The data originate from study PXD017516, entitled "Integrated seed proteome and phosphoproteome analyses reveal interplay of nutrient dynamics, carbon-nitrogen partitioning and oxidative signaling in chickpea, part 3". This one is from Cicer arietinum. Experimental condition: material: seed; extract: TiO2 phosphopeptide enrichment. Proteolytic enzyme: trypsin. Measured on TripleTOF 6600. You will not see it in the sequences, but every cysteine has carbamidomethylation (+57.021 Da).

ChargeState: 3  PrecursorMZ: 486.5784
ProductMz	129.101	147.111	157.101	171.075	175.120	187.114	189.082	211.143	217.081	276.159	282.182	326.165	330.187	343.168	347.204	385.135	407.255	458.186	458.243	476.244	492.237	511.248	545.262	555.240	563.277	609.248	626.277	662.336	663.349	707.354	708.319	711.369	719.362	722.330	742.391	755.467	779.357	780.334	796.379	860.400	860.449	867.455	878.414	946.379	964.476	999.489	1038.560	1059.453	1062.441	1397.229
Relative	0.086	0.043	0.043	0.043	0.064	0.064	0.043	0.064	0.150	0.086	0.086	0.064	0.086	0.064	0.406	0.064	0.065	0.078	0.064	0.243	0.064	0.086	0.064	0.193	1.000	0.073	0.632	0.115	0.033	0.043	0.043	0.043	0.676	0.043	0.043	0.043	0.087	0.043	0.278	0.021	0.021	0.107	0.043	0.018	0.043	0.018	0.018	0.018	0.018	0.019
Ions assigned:
ion	m/z
y(1)	175.120
y(3)	347.204
y(4)	476.244
y(5)	563.277
y(6)	662.336
y(7)	719.362
b(3)	282.182
b(5)	511.248
b(6)	626.277
b(8)	796.379
y(4)-H2O	458.243
y(5)-H2O	545.262
b(6)-NH3	609.248
b(7)-NH3	722.330
b(8)-NH3	779.357
b(9)-NH3	878.414
b(10)-H2O	964.476
int(PL)	211.143
int(SE)	217.081
int(LDND)	458.186
int(PLDND)	555.240
Leading candidate: APLDNDIGVSEATR (prob. 99%)
Formula: C60H100N18O24
Calculated monoisotopic mass: 1456.7158 Da
Precursor mass error: -1.7 ppm
Matched intensity: 77%
Bond coverage: 9 of 13
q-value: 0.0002
Protein match: Beta-galactosidase (lacZ, P00722)
Precursor neutral mass: 1456.713 Da
Order not shown by the fragments: A1-L3, D4-N5, A12-T13